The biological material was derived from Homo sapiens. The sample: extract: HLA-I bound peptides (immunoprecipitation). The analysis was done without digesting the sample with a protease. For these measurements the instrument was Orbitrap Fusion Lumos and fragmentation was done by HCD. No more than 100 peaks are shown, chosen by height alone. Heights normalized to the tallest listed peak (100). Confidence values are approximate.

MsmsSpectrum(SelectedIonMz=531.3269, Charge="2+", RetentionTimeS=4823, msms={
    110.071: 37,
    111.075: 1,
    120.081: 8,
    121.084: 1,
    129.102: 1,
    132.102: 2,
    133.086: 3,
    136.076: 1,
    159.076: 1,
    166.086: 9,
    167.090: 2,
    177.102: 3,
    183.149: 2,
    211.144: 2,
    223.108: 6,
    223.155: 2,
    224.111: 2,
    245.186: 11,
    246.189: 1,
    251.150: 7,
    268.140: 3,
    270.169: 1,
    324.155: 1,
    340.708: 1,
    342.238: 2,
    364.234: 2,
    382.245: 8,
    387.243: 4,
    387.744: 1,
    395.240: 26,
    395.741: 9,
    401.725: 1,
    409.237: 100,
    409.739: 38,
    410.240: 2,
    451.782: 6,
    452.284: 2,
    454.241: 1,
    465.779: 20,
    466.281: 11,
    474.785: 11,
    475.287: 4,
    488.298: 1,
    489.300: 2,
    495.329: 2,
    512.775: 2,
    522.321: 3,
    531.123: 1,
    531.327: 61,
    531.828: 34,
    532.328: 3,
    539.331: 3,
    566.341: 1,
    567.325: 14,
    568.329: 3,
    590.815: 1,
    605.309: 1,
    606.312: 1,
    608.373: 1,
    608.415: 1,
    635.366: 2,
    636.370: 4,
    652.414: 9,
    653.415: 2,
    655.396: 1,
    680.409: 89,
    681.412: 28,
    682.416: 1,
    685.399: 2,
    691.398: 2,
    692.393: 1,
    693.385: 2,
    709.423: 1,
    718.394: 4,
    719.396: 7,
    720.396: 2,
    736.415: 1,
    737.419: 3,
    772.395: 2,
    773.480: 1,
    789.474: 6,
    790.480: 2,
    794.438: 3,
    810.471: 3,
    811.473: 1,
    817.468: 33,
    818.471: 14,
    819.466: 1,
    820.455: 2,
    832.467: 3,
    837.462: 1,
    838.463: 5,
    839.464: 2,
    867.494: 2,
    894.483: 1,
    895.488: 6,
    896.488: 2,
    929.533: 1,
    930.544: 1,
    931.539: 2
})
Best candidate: [Gln->pyro-Glu]-QRSVILHLL - confident
Elemental formula: C49H84N14O12; Precursor mass error: -0.1 ppm; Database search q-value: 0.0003; Source protein: Oxysterol-binding protein-related protein 11 (OSBPL11, Q9BXB4); Protein positions: 366-374; Protein's organism: Homo sapiens; Measured neutral mass: 1060.639 Da; Residues the ladder does not order: Q1-R2, S3-V4
Annotated peaks: 132.10 y1; 245.19 y2; 382.25 y3; 495.33 y4; 608.42 y5; 268.14 b2; 454.24 b4; 567.33 b5; 680.41 b6; 340.71 b6 2+; 817.47 b7; 409.24 b7 2+; 465.78 b8 2+; 364.23 y3-H2O; 539.33 a5; 652.41 a6; 789.47 a7; 522.32 parent-H2O 2+; 531.33 parent 2+; 223.16 internal LH-CO; 251.15 internal LH; 110.07 H immonium; 111.08 H immonium 13C; 246.19 y2 13C; 409.74 b7 2+ 13C; 410.24 b7 2+ 13C2; 466.28 b8 2+ 13C; 531.83 parent 2+ 13C; 532.33 parent 2+ 13C2; 568.33 b5 13C; 653.42 a6 13C; 681.41 b6 13C; 682.42 b6 13C2; 790.48 a7 13C; 818.47 b7 13C
Apparently also in the isolation window: ARFLFTTGF [z=2] - 166.09 y1; 223.11 y2; 324.16 y3; 488.30 b4; 635.37 b5; 736.42 b6; 837.46 b7; 894.48 b8